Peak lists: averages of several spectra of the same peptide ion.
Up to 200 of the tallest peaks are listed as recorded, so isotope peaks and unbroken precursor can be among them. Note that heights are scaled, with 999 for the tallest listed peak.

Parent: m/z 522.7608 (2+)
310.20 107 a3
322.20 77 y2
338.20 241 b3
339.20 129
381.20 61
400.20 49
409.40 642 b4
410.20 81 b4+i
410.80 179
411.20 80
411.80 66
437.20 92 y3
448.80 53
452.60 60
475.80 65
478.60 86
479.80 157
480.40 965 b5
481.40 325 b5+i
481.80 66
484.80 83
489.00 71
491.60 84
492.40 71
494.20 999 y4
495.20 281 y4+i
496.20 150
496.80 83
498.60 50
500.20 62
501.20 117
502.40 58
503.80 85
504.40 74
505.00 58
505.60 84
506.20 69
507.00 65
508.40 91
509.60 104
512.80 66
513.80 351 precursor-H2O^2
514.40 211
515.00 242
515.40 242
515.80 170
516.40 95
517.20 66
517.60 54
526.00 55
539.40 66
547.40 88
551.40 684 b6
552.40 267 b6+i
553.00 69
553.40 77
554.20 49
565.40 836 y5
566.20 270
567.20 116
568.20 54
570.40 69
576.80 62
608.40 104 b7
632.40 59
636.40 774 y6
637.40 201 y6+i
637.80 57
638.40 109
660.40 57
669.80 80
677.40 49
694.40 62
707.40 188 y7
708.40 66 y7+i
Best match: Q[Gln->pyro-Glu]LLAAAGDM[Oxidation]R
Confidence: almost certain
PTMs: cyclisation to pyroglutamate on Q1 and oxidation on M9
Chemical formula: C43H73N13O15S
Theoretical neutral mass: 1043.5070 Da
Share of listed intensity explained: 59%
Cleavages seen: 6 of 9

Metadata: The sample was obtained from Danio rerio. Dissociation method: CID. Fragment masses are of low resolution, good to about 0.5 m/z.